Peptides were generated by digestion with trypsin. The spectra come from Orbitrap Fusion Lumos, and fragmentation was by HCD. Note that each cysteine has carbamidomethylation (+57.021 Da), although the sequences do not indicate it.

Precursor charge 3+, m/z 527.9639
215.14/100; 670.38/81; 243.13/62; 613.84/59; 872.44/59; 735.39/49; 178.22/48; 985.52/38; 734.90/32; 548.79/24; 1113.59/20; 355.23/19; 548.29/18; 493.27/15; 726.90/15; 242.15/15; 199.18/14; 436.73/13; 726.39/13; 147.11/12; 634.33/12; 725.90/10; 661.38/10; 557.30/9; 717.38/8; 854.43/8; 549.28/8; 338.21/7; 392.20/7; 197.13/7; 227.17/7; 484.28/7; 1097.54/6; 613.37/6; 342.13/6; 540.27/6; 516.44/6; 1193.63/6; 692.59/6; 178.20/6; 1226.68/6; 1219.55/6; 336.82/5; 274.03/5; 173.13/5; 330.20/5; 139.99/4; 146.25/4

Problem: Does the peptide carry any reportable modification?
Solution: Yep: a diglycine remnant of ubiquitin on K9.

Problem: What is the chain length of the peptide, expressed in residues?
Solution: It has 12 residues.

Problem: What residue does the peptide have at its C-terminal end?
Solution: Lysine [K].

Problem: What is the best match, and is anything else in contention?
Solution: LEILQIHTK[+114.0429]NMK (0.90); LEILQIHTKNMK[+114.0429] (0.05)

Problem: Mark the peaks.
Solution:
147.11 → y(1)
392.20 → y(3)
634.33 → y(4)
735.39 → y(5)
872.44 → y(6)
436.73 → y(6)^2+
985.52 → y(7)
493.27 → y(7)^2+
1113.59 → y(8)
557.30 → y(8)^2+
1226.68 → y(9)
613.84 → y(9)^2+
670.38 → y(10)^2+
734.90 → y(11)^2+
243.13 → b(2)
854.43 → y(6)-H2O
548.29 → y(8)-H2O^2+
661.38 → y(10)-H2O^2+
725.90 → y(11)-H2O^2+
726.39 → y(11)-NH3^2+
338.21 → b(3)-H2O
215.14 → a(2)
199.18 → internal-IL-CO
227.17 → internal-IL
242.15 → internal-LQ
355.23 → internal-ILQ
484.28 → internal-EILQ
726.90 → y(11)-NH3^2+ isotope